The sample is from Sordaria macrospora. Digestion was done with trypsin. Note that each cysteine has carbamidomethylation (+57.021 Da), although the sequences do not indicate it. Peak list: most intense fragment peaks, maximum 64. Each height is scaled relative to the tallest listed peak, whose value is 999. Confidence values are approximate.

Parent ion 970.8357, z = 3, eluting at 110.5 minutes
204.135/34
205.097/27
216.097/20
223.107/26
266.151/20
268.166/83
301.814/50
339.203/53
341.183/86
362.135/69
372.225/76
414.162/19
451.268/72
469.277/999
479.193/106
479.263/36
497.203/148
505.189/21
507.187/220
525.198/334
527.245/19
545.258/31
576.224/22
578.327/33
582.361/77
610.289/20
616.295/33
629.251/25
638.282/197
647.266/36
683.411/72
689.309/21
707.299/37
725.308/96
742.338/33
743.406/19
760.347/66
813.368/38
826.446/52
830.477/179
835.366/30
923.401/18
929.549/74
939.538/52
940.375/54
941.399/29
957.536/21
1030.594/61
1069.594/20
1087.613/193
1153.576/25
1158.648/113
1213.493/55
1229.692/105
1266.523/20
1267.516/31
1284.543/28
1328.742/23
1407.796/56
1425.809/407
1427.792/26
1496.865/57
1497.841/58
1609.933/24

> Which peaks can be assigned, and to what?
  204.135 y2 +GK
  372.225 y4 +PA
  469.277 y5 +P
  582.361 y6 +L
  683.411 y7 +T
  830.477 y8 +F
  929.549 y9 +V
  1030.594 y10 +T
  1087.613 y11 +G
  1158.648 y12 +A
  1229.692 y13 +A
  1425.809 y15 +PV
  1496.865 y16 +A
  1609.933 y17 +L
  742.338 b6
  1069.594 y11-H2O
  1407.796 y15-H2O
  362.135 b3-NH3
  525.198 b4-NH3
  638.282 b5-NH3
  725.308 b6-NH3
  1213.493 b11-NH3
  1284.543 b12-NH3
  216.097 internal SQ
  266.151 internal PPA
  268.166 internal APV
  339.203 internal APVA

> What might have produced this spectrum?
1) QYSYLSQSSDAALAPVAAGTVFTLPPAGK - 99%